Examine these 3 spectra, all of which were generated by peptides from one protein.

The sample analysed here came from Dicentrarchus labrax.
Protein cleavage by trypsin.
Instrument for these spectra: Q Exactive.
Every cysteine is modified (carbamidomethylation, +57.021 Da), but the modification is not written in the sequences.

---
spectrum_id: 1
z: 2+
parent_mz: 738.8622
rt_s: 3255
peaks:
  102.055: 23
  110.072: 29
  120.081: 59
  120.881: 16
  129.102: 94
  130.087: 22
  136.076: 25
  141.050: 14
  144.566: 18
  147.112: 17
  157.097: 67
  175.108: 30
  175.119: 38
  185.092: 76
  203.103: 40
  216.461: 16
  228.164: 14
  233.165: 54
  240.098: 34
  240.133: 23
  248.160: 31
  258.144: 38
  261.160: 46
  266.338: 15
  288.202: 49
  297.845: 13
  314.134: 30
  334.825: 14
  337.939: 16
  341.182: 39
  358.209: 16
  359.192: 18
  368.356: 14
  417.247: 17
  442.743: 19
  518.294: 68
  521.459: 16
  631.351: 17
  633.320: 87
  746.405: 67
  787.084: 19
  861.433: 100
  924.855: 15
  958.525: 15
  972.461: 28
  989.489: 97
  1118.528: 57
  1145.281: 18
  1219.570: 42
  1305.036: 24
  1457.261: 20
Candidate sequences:
#1 GVTTEQDIDTEIR (prob. 99%)
Matched peaks: immonium E at 102.06, a2 at 129.10, b2 at 157.10, int TT-CO at 175.11, y1 at 175.12, int TT-H2O at 185.09, int TT at 203.10, b3-H2O at 240.13, b3 at 258.14, y2 at 288.20, b4-H2O at 341.18, b4 at 359.19, y3 at 417.25, y4 at 518.29, y5 at 633.32, y6 at 746.41, y7 at 861.43, y8-NH3 at 972.46, y8 at 989.49, y9 at 1118.53, y10 at 1219.57

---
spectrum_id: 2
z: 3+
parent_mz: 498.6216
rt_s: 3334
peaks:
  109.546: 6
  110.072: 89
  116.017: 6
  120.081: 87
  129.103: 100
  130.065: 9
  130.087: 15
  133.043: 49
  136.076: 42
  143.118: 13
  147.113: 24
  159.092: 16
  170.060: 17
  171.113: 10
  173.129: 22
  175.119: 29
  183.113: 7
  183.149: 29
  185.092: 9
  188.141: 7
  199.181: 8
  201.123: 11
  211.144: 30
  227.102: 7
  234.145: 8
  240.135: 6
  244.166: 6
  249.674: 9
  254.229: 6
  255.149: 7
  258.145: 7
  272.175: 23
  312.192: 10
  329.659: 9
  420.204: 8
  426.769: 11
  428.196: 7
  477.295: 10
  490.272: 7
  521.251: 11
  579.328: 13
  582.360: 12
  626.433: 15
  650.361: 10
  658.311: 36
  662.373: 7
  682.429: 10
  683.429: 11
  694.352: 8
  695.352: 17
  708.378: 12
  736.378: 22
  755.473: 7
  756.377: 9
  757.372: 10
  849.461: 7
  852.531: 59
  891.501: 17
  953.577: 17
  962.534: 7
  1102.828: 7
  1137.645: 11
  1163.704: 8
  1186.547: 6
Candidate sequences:
#1 LGCPLTPEKPLIR (prob. 99%)
Matched peaks: immonium C(cam) at 133.04, a2 at 143.12, b2 at 171.11, y1 at 175.12, y4^2+ at 249.67, y7^2+ at 426.77, b4 at 428.20, y8^2+ at 477.30, y10^2+ at 582.36, y5 at 626.43, y11^2+ at 662.37, y6 at 755.47, y7 at 852.53, y8 at 953.58, y10 at 1163.70

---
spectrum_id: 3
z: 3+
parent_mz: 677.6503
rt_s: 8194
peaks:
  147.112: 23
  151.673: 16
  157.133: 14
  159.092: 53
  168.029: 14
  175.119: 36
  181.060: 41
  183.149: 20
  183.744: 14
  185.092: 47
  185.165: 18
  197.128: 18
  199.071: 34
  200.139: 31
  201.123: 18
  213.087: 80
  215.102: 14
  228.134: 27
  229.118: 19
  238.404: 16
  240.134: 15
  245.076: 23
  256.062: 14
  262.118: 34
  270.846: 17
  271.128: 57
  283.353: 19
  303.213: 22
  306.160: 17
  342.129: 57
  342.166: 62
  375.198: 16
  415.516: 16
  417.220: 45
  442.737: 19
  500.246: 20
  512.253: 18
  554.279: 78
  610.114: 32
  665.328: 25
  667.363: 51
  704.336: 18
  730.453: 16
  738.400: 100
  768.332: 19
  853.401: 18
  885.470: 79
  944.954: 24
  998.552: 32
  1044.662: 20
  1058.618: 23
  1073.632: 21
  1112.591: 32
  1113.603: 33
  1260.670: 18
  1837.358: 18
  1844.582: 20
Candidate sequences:
#1 EDPDEWFNLFAIHQNR (prob. 99%)
Matched peaks: immonium W at 159.09, y1 at 175.12, b2 at 245.08, b3 at 342.13, y3 at 417.22, y4 at 554.28, y5 at 667.36, y6 at 738.40, y7 at 885.47, y8 at 998.55, y9 at 1112.59, y9 13C at 1113.60

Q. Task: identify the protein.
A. Double-strand break repair protein (mre11a, A0A8C4GTU0).

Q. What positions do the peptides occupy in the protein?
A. EDPDEWFNLFAIHQNR (205-220), LGCPLTPEKPLIR (353-365), GVTTEQDIDTEIR (491-503).

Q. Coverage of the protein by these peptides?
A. The peptides cover 42 of the 698 residues, i.e. 6%.